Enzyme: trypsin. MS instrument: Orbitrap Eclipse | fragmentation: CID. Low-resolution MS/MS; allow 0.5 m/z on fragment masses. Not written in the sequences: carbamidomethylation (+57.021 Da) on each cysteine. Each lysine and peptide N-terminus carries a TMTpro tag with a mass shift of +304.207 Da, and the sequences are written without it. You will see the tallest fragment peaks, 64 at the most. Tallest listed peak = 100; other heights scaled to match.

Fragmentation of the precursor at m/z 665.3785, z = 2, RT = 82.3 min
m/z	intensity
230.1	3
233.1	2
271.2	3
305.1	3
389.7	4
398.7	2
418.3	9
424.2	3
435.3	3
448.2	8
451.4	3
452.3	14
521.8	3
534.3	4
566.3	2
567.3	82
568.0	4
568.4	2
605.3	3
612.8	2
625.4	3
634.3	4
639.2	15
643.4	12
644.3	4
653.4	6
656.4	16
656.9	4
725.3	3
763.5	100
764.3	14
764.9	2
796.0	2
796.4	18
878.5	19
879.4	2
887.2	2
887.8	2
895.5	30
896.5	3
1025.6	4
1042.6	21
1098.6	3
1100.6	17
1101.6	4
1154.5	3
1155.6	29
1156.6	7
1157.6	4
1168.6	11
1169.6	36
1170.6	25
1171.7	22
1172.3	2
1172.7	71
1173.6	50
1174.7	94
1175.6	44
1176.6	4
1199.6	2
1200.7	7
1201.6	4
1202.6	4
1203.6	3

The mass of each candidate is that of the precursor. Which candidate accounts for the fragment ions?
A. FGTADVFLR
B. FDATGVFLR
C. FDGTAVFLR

Candidate C, FDGTAVFLR. Matches among the b and y ions: 8 for A, 10 for B and 12 for C.

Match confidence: confident, 99%
What each peak is:
m/z 271.2: y2-NH3
m/z 418.3: y3-NH3
m/z 435.3: y3
m/z 452.3: b1
m/z 534.3: y4
m/z 567.3: b2
m/z 605.3: y5
m/z 656.4: precursor-H2O²⁺
m/z 725.3: b4
m/z 763.5: y7
m/z 764.3: y7 iso1
m/z 796.4: b5
m/z 878.5: y8
m/z 879.4: y8 iso1
m/z 895.5: b6
m/z 896.5: b6 iso1
m/z 1042.6: b7
m/z 1155.6: b8
m/z 1156.6: b8 iso1